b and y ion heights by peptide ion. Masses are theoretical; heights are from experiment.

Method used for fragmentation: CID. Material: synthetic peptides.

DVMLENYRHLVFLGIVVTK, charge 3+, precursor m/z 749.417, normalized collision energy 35
215.103; 106 [b2] | 248.160; 506 [y2] | 280.194; 301 [y5(2+)]
308.705; 260 [y6(2+)] | 346.143; 810 [b3] | 347.229; 651 [y3]
365.247; 551 [y7(2+)] | 446.297; 890 [y4] | 459.227; 1570 [b4]
488.315; 471 [y9(2+)] | 511.242; 475 [b8(2+)] | 559.381; 1410 [y5]
579.772; 6371 [b9(2+)] | 588.270; 738 [b5] | 616.403; 4382 [y6]
636.314; 8251 [b10(2+)] | 685.848; 8822 [b11(2+)] | 691.438; 1335 [y12(2+)]
702.313; 3156 [b6] | 729.487; 9999 [y7] | 759.382; 2925 [b12(2+)]
772.969; 1433 [y13(2+)] | 815.924; 4160 [b13(2+)] | 829.991; 2073 [y14(2+)]
844.435; 3120 [b14(2+)] | 865.376; 1018 [b7] | 876.555; 7983 [y8]
951.054; 8915 [y16(2+)] | 975.624; 5873 [y9] | 1000.045; 2097 [b17(2+)]
1016.574; 9130 [y17(2+)] | 1021.477; 1858 [b8] | 1050.569; 2191 [b18(2+)]
1088.708; 1511 [y10] | 1158.536; 1457 [b9] | 1225.767; 231 [y11]
1271.620; 208 [b10] | 1370.688; 315 [b11] | 1381.868; 128 [y12]
1517.757; 53 [b12] | 1544.931; 33 [y13] | 1630.841; 33 [b13]

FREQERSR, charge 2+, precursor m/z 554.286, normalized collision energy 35
175.119; 2693 [y1] | 262.151; 5297 [y2] | 274.151; 1507 [y4(2+)]
281.143; 1126 [b4(2+)] | 304.177; 3752 [b2] | 338.180; 1550 [y5(2+)]
345.664; 921 [b5(2+)] | 402.702; 1565 [y6(2+)] | 418.252; 5156 [y3]
423.714; 4665 [b6(2+)] | 433.219; 5698 [b3] | 467.230; 9999 [b7(2+)]
547.295; 6918 [y4] | 561.278; 1797 [b4] | 675.353; 3557 [y5]
690.321; 9872 [b5] | 804.396; 4248 [y6] | 846.422; 7636 [b6]
933.454; 2617 [b7] | 960.497; 2003 [y7]

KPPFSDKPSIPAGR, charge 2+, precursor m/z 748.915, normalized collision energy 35
226.155; 88 [b2] | 232.140; 11 [y2] | 303.178; 25 [y3]
323.208; 14 [b3] | 349.203; 14 [y7(2+)] | 400.230; 571 [y4]
413.251; 28 [y8(2+)] | 449.245; 4 [b8(2+)] | 470.276; 81 [b4]
513.314; 75 [y5] | 514.280; 70 [y10(2+)] | 549.303; 30 [b10(2+)]
557.308; 135 [b5] | 587.814; 121 [y11(2+)] | 600.346; 121 [y6]
633.348; 38 [b12(2+)] | 636.341; 2306 [y12(2+)] | 661.859; 40 [b13(2+)]
672.335; 1838 [b6] | 684.867; 9999 [y13(2+)] | 697.399; 1750 [y7]
800.430; 527 [b7] | 825.494; 2920 [y8] | 897.483; 32 [b8]
940.521; 307 [y9] | 984.515; 35 [b9] | 1027.553; 302 [y10]
1097.599; 486 [b10] | 1174.621; 600 [y11] | 1194.652; 31 [b11]
1265.689; 11 [b12] | 1271.674; 1345 [y12] | 1322.710; 97 [b13]
1368.727; 119 [y13]

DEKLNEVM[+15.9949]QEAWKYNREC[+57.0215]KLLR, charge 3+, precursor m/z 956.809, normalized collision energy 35
288.203; 54 [y2] | 345.210; 50 [y5(2+)] | 365.174; 71 [b6(2+)]
373.172; 210 [b3] | 401.287; 194 [y3] | 486.256; 1683 [b4]
488.226; 192 [b8(2+)] | 529.382; 298 [y4] | 544.803; 467 [y8(2+)]
552.255; 62 [b9(2+)] | 600.299; 449 [b5] | 626.335; 673 [y9(2+)]
652.295; 240 [b11(2+)] | 689.413; 778 [y5] | 690.382; 1152 [y10(2+)]
729.341; 928 [b6] | 745.335; 100 [b12(2+)] | 783.422; 884 [y11(2+)]
809.383; 324 [b13(2+)] | 818.455; 162 [y6] | 818.941; 2651 [y12(2+)]
828.410; 888 [b7] | 883.462; 1437 [y13(2+)] | 890.914; 1714 [b14(2+)]
947.936; 4196 [b15(2+)] | 974.556; 168 [y7] | 975.445; 403 [b8]
1021.009; 3359 [y15(2+)] | 1025.986; 114 [b16(2+)] | 1070.543; 4089 [y16(2+)]
1088.599; 131 [y8] | 1090.507; 461 [b17(2+)] | 1103.504; 2614 [b9]
1170.523; 464 [b18(2+)] | 1192.086; 9999 [y18(2+)] | 1232.546; 382 [b10]
1234.570; 399 [b19(2+)] | 1248.628; 6484 [y19(2+)] | 1251.663; 51 [y9]
1303.583; 293 [b11] | 1312.675; 425 [y20(2+)] | 1347.654; 384 [b21(2+)]
1377.197; 48 [y21(2+)] | 1379.758; 86 [y10] | 1489.663; 128 [b12]
1617.758; 136 [b13] | 1636.874; 34 [y12] | 1780.821; 76 [b14]
1894.864; 13 [b15]

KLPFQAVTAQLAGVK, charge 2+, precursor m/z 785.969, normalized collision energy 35
242.186; 328 [b2] | 246.181; 1232 [y2] | 303.203; 948 [y3]
339.239; 180 [b3] | 374.240; 1283 [y4] | 394.237; 166 [y8(2+)]
443.263; 254 [b8(2+)] | 479.290; 88 [y10(2+)] | 486.307; 473 [b4]
487.324; 848 [y5] | 543.319; 2173 [y11(2+)] | 599.353; 733 [b11(2+)]
614.366; 736 [b5] | 615.382; 1235 [y6] | 616.854; 692 [y12(2+)]
663.382; 699 [b13(2+)] | 665.380; 9999 [y13(2+)] | 685.403; 660 [b6]
686.420; 2416 [y7] | 721.922; 6611 [y14(2+)] | 787.467; 1171 [y8]
885.519; 531 [b8] | 886.536; 4438 [y9] | 956.556; 1006 [b9]
957.573; 5253 [y10] | 1084.615; 818 [b10] | 1085.631; 3640 [y11]
1197.699; 1080 [b11] | 1232.700; 859 [y12] | 1268.736; 608 [b12]
1325.758; 1946 [b13] | 1329.753; 5449 [y13] | 1424.826; 2541 [b14]
1442.837; 442 [y14]

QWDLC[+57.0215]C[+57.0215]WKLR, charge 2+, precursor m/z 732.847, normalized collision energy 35
288.203; 3064 [y2] | 315.145; 2812 [b2] | 416.298; 3303 [y3]
430.172; 4506 [b3] | 518.265; 8207 [y7(2+)] | 543.256; 2472 [b4]
575.778; 3366 [y8(2+)] | 589.250; 3518 [b8(2+)] | 602.377; 6352 [y4]
645.792; 2827 [b9(2+)] | 668.818; 9999 [y9(2+)] | 703.287; 7636 [b5]
762.408; 4531 [y5] | 863.317; 1531 [b6] | 922.439; 5351 [y6]
1035.523; 8124 [y7] | 1049.397; 1155 [b7] | 1150.550; 4150 [y8]
1177.492; 1046 [b8] | 1290.576; 2495 [b9] | 1336.629; 647 [y9]

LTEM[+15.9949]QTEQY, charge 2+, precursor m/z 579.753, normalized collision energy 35
182.081; 5712 [y1] | 215.139; 685 [b2] | 310.140; 5245 [y2]
344.182; 1988 [b3] | 439.182; 738 [y3] | 491.217; 1579 [b4]
540.230; 2197 [y4] | 619.276; 123 [b5] | 668.289; 524 [y5]
720.323; 751 [b6] | 815.324; 2910 [y6] | 849.366; 4623 [b7]
944.367; 451 [y7] | 977.424; 9999 [b8] | 1045.414; 100 [y8]

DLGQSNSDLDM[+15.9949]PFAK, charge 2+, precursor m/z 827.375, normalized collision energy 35
286.140; 264 [b3] | 365.218; 406 [y3] | 414.198; 1442 [b4]
419.212; 30 [y7(2+)] | 462.271; 9999 [y4] | 501.230; 1110 [b5]
520.242; 19 [y9(2+)] | 577.263; 35 [y10(2+)] | 609.307; 4450 [y5]
615.273; 888 [b6] | 620.779; 443 [y11(2+)] | 684.809; 1362 [y12(2+)]
702.305; 1433 [b7] | 713.319; 8363 [y13(2+)] | 724.333; 5395 [y6]
769.861; 895 [y14(2+)] | 817.332; 1289 [b8] | 837.417; 2209 [y7]
930.416; 1714 [b9] | 952.444; 3730 [y8] | 1039.476; 4987 [y9]
1045.443; 2435 [b10] | 1153.519; 4231 [y10] | 1192.479; 4028 [b11]
1240.551; 8080 [y11] | 1289.531; 106 [b12] | 1368.610; 89 [y12]
1425.631; 460 [y13] | 1436.600; 772 [b13] | 1507.637; 1308 [b14]

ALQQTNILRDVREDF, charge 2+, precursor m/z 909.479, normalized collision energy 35
281.113; 6 [y2] | 313.187; 49 [b3] | 410.156; 33 [y3]
441.246; 49 [b4] | 525.272; 25 [y8(2+)] | 542.293; 44 [b5]
566.257; 240 [y4] | 577.320; 55 [b10(2+)] | 581.814; 25 [y9(2+)]
626.854; 22 [b11(2+)] | 638.836; 68 [y10(2+)] | 656.336; 60 [b6]
665.325; 6015 [y5] | 689.360; 50 [y11(2+)] | 704.905; 417 [b12(2+)]
753.389; 166 [y12(2+)] | 769.420; 978 [b7] | 769.426; 978 [b13(2+)]
780.352; 389 [y6] | 826.939; 9999 [b14(2+)] | 873.960; 45 [y14(2+)]
882.504; 87 [b8] | 936.453; 47 [y7] | 1038.605; 377 [b9]
1049.537; 59 [y8] | 1153.632; 8153 [b10] | 1162.621; 35 [y9]
1252.701; 291 [b11] | 1276.664; 13 [y10] | 1377.712; 31 [y11]
1408.802; 4 [b12] | 1505.771; 13 [y12] | 1537.844; 2 [b13]
1633.829; 2 [y13]

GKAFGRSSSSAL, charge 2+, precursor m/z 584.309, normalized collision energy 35
186.124; 1034 [b2] | 203.139; 196 [y2] | 257.161; 549 [b3]
290.171; 105 [y3] | 309.180; 100 [b6(2+)] | 352.696; 59 [b7(2+)]
377.203; 169 [y4] | 382.698; 27 [y8(2+)] | 396.212; 94 [b8(2+)]
404.229; 761 [b4] | 439.728; 893 [b9(2+)] | 456.233; 155 [y9(2+)]
461.251; 190 [b5] | 464.235; 74 [y5] | 483.244; 1717 [b10(2+)]
491.751; 791 [y10(2+)] | 518.762; 9999 [b11(2+)] | 551.267; 346 [y6]
617.352; 550 [b6] | 704.384; 372 [b7] | 707.368; 351 [y7]
764.390; 2500 [y8] | 791.416; 556 [b8] | 878.448; 400 [b9]
911.458; 3554 [y9] | 965.480; 514 [b10] | 982.495; 5849 [y10]
1036.517; 234 [b11]

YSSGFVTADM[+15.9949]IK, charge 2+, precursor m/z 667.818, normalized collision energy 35
251.103; 628 [b2] | 260.197; 170 [y2] | 338.135; 88 [b3]
347.676; 18 [y6(2+)] | 395.156; 205 [b4] | 397.210; 64 [y7(2+)]
407.232; 679 [y3] | 470.744; 93 [y8(2+)] | 499.255; 45 [y9(2+)]
522.259; 1916 [y4] | 542.225; 3347 [b5] | 542.771; 3347 [y10(2+)]
586.287; 389 [y11(2+)] | 593.296; 2839 [y5] | 641.293; 2976 [b6]
694.344; 9999 [y6] | 742.341; 562 [b7] | 793.412; 8398 [y7]
813.378; 583 [b8] | 928.405; 456 [b9] | 940.481; 1777 [y8]
997.502; 1814 [y9] | 1075.440; 218 [b10] | 1084.534; 3816 [y10]
1171.566; 500 [y11] | 1188.524; 731 [b11]